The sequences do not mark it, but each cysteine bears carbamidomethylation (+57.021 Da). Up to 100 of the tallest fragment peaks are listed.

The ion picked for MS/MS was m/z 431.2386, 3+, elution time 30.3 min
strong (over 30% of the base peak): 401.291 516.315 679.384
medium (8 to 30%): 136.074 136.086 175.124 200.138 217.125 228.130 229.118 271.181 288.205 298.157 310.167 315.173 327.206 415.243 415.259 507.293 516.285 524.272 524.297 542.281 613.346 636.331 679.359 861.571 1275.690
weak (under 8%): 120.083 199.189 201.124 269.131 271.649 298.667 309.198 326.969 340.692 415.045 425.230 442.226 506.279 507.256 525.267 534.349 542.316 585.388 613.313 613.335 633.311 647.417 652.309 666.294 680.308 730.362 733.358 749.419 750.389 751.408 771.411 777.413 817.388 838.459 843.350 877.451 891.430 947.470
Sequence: QVVQSAYDIIR (99%)
Precursor mass error: +0.6 ppm | Share of listed intensity explained: 43% | Backbone bonds with an ion: 6 of 10 | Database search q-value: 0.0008 | Order not fixed by the main ion series: Q1-V3, Q4-A6
Annotation: 136.074 [immonium Y]; 175.124 [y1]; 200.138 [a2]; 201.124 [int(DI-CO)]; 229.118 [int(DI)]; 271.181 [y2-NH3]; 288.205 [y2]; 309.198 [b3-H2O]; 327.206 [b3]; 401.291 [y3]; 516.315 [y4]; 524.272 [y9-NH3++]; 525.267 [b5-NH3]; 613.335 [b6]; 679.384 [y5]; 891.430 [b8]

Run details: The origin of the sample is Schistosoma haematobium. Sample conditions: strain: Egyptian strain. Protease for the digest: trypsin. Mass spectrometer: TripleTOF 5600.